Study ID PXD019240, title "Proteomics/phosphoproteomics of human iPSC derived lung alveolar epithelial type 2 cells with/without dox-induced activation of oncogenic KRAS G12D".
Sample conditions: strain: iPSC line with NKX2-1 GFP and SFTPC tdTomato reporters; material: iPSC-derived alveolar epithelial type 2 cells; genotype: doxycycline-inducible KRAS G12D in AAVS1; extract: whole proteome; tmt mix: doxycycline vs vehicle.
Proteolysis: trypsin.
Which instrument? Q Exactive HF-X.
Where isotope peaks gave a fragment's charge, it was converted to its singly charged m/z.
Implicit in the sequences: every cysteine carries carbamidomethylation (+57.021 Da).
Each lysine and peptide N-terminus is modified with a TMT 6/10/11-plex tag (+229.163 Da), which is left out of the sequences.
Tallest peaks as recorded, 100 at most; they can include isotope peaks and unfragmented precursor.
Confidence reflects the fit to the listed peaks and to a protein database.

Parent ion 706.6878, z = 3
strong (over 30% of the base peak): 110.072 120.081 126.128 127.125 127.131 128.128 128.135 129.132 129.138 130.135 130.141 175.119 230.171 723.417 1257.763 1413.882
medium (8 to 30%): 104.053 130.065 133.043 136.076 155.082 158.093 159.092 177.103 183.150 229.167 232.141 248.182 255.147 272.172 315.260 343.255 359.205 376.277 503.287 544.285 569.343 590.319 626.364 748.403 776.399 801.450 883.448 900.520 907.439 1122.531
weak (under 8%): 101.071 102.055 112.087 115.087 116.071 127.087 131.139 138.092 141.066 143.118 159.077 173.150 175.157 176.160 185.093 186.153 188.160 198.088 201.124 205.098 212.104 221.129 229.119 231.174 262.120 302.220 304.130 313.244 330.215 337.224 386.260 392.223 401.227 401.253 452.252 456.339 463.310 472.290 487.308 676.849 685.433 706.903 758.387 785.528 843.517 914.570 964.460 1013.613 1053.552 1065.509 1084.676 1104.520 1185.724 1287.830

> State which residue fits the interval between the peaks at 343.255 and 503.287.
A residue mass of 160.031, that of cysteine (C) with carbamidomethylation, matches the observed gap of 160.032.

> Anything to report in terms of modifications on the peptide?
No, none to report.

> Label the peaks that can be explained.
175.119 y1 +R | 272.172 y2 +P | 359.205 y3 +S | 472.290 y4 +L | 569.343 y5 +P | 626.364 y6 +G | 723.417 y7 +P | 883.448 y8 +C | 1053.552 y10 +GL | 343.255 b1 +I | 503.287 b2 +C | 590.319 b3 +S | 776.399 b4 +W | 907.439 b5 +M | 964.460 b6 +G | 1065.509 b7 +T | 1122.531 b8 +G | 158.093 y1-NH3 | 255.147 y2-NH3 | 758.387 b4-H2O | 1104.520 b8-H2O | 315.260 a1 | 748.403 a4 | 452.252 PGPLS internal | 104.053 imm M | 112.087 imm R-NH3 | 133.043 imm C(cam) | 159.092 imm W | 230.171 cleaved tag | 126.128 reporter | 127.125 reporter | 127.131 reporter | 128.128 reporter | 128.135 reporter | 129.132 reporter | 129.138 reporter | 130.135 reporter | 130.141 reporter | 131.139 reporter | 231.174 cleaved tag iso1

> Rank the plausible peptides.
ICSWMGTGLCPGPLSPR
ID confidence: secure
Also possible: none